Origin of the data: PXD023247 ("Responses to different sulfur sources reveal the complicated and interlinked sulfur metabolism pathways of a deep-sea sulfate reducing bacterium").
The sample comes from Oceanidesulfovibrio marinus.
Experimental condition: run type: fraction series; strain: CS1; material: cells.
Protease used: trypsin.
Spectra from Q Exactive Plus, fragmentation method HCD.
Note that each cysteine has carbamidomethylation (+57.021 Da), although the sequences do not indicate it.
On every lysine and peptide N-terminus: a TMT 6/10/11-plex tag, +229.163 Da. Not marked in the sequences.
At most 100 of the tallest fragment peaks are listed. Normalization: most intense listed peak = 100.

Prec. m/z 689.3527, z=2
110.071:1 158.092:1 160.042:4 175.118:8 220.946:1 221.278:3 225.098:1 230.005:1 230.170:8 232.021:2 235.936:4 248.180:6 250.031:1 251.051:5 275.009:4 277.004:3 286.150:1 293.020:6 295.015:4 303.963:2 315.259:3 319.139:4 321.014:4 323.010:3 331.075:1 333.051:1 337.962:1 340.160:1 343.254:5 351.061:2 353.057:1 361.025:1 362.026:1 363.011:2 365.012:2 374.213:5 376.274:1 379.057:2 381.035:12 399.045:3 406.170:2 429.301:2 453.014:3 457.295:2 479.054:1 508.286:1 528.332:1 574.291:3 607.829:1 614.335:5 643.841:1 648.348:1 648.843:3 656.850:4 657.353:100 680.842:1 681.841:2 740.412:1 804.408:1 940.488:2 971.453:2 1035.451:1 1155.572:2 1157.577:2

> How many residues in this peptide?
10 amino acid residues.

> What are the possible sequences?
INAM[Oxidation]EAEAQR
Conf.: almost certain, 99%

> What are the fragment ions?
657.353 (b4-H2O), 230.170 (cleaved tag), 175.118 (y1), 343.254 (b1), 374.213 (y3), 315.259 (a1), 574.291 (y5), 971.453 (y9-CH4SO), 940.488 (b7-CH4SO), 429.301 (a2), 457.295 (b2), 740.412 (b5-CH4SO), 528.332 (b3), 680.842 (precursor-NH3++), 1035.451 (y9), 286.150 (y2-NH3), 158.092 (y1-NH3), 804.408 (b5)

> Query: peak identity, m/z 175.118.
m/z: 175.118 | Ion: y1 | Description: the last residue (R), charge 1+

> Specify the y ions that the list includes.
y1, y3, y5 and y9.

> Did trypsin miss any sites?
The peptide contains none.